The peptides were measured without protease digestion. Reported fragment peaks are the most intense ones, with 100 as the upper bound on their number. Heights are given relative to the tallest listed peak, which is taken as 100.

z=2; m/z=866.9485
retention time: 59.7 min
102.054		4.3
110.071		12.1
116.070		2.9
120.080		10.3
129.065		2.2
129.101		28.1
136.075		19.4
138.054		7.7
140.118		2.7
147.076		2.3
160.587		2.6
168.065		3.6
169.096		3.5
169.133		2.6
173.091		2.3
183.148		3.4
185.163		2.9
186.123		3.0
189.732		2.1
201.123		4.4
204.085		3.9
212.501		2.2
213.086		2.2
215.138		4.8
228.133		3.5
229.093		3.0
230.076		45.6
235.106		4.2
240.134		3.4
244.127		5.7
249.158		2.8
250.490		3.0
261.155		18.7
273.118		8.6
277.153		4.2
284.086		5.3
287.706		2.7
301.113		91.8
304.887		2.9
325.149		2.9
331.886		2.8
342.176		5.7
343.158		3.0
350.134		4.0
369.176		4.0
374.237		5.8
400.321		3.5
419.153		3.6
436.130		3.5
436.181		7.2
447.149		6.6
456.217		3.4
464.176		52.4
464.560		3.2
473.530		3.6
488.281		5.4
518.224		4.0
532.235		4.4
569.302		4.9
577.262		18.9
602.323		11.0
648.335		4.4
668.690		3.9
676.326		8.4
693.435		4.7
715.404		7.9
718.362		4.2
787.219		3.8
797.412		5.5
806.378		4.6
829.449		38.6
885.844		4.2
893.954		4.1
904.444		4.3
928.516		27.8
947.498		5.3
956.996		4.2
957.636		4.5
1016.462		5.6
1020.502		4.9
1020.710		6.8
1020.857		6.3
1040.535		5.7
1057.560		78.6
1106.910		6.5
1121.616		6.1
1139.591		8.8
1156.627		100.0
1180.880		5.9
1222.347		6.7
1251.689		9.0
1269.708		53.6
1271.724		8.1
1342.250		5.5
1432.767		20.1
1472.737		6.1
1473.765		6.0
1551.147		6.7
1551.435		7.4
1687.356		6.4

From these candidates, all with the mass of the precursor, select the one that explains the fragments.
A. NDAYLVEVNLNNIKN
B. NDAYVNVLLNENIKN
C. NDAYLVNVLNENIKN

A, sequence NDAYLVEVNLNNIKN.

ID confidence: very strong, 99%
What each peak is:
y10	1156.627
b3	301.113
y9	1057.560
y11	1269.708
b4	464.176
b2	230.076
y7	829.449
y8	928.516
y12	1432.767
immonium Y	136.075
b5	577.262
y2	261.155
y5	602.323
y11-H2O	1251.689
y10-NH3	1139.591
a3	273.118
b6	676.326
y6	715.404
a4	436.181
b4-NH3	447.149
b13	1472.737
y3	374.237
y9-NH3	1040.535
y2-NH3	244.127
int. NLN	342.176
y4	488.281
b3-NH3	284.086
a6	648.335
b8	904.444
immonium E	102.054
int. AY	235.106
int. YL	277.153
int. DAY	350.134
int. NL	228.133
int. NLNN	456.217
int. EVN	343.158
int. NN	229.093
int. EVN-H2O	325.149
int. YL-CO	249.158